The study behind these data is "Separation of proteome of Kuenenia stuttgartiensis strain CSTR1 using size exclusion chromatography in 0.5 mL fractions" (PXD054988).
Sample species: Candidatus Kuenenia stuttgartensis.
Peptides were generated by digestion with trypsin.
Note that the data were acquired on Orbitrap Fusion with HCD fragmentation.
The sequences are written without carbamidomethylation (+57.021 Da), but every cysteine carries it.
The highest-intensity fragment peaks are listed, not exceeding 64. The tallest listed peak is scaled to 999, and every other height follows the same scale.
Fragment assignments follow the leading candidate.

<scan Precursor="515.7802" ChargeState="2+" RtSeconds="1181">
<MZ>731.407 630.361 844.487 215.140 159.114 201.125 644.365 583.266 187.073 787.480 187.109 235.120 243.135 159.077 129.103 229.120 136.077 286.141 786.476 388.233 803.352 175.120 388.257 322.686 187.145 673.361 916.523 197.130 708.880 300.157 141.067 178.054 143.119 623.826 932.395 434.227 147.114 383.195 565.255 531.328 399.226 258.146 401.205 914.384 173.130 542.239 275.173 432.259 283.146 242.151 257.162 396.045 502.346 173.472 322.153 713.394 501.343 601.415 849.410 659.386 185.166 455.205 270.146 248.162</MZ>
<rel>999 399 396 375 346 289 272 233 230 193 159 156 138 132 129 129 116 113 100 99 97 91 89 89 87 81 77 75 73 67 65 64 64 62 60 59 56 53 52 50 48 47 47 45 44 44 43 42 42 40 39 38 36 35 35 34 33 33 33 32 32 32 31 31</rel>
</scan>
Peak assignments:
ion	m/z
y1	175.120
y3	388.233
y5	630.361
y6	731.407
y7	844.487
b2	187.073
b3	300.157
b4	401.205
y2-NH3	257.162
y6-H2O	713.394
b4-H2O	383.195
a2	159.077
Leading candidate: GEITLENVR
Est. probability: 0.98
Mods: none | Chemical formula: C43H75N13O16 | Matched intensity: 35% | Protein match: UDP-N-acetylglucosamine 1-carboxyvinyltransferase (murA, A0A2C9CCM4) | Protein positions: 254-262 | Species: Kuenenia stuttgartiensis | Neutral mass: 1029.546 Da